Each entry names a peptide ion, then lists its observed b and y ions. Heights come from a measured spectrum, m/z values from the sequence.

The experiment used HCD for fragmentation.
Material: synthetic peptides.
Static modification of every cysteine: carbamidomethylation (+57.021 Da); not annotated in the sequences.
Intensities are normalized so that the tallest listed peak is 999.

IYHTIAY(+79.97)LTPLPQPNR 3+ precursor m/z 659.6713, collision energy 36
175.119	60	y1
306.167	210	y5²⁺
362.709	10	y6²⁺
386.215	300	y3
411.235	20	y7²⁺
414.214	90	b3
471.710	40	b7²⁺
514.273	50	y4
515.261	110	b4
578.776	40	b9²⁺
611.326	999	y5
628.345	80	b5
699.382	120	b6
724.410	60	y6
821.463	500	y7
922.510	20	y8
942.412	240	b7
1055.496	60	b8
1156.544	20	b9

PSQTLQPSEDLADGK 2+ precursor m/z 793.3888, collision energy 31
147.113	60	y1
185.092	90	b2
204.134	180	y2
313.151	220	b3
319.161	120	y3
390.198	130	y4
414.198	220	b4
503.282	130	y5
527.282	140	b5
618.309	70	y6
655.341	150	b6
747.352	40	y7
834.384	60	y8
931.437	999	y9
1059.495	70	y10
1172.579	130	y11
1273.627	70	y12
1488.718	40	y14

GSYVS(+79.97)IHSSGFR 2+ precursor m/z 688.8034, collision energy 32
145.061	30	b2
175.119	180	y1
308.124	100	b3
345.670	100	y6²⁺
379.209	70	y3
402.212	30	y7²⁺
407.193	40	b4
466.241	150	y4
485.711	20	y8²⁺
553.273	519	y5
690.332	999	y6
803.416	170	y7
970.414	90	y8